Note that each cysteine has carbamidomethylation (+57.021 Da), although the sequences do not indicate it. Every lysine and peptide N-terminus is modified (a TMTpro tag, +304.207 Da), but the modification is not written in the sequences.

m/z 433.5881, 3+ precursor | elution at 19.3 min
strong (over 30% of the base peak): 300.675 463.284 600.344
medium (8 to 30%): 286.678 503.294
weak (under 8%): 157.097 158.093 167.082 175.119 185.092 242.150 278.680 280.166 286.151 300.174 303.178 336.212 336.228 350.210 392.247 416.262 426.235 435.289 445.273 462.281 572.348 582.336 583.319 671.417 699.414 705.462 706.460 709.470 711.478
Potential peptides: {"SAHVPSLQR": "99%"}
Modified residues: only the fixed ones
Molecular formula: C50[13C]7H96N16[15N]2O16
Calculated monoisotopic mass: 1297.7427 Da
Bonds covered: 8 of 8
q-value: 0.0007
Neutral mass: 1297.742 Da
Order not fixed by the main ion series: none
Peak labels:
y1+	175.119
y2+	303.178
y3+	416.262
y4+	503.294
b1+	392.247
b2+	463.284
b3+	600.344
b3++	300.675
b4+	699.414
b4++	350.210
y1-NH3+	158.093
y2-NH3+	286.151
y5-NH3+	583.319
b2-H2O+	445.273
b3-H2O+	582.336
a2+	435.289
a3+	572.348
a4+	671.417
internal-PS-CO	157.097
internal-PS-H2O	167.082
internal-PS	185.092
internal-LQ	242.150
internal-PSLQ	426.235

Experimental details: Sample from Mus musculus. Conditions of this sample: extract: streptavidin-enriched biotinylated proteins; fraction: fraction 7. The digest was prepared with trypsin. For these spectra the fragmentation method was HCD.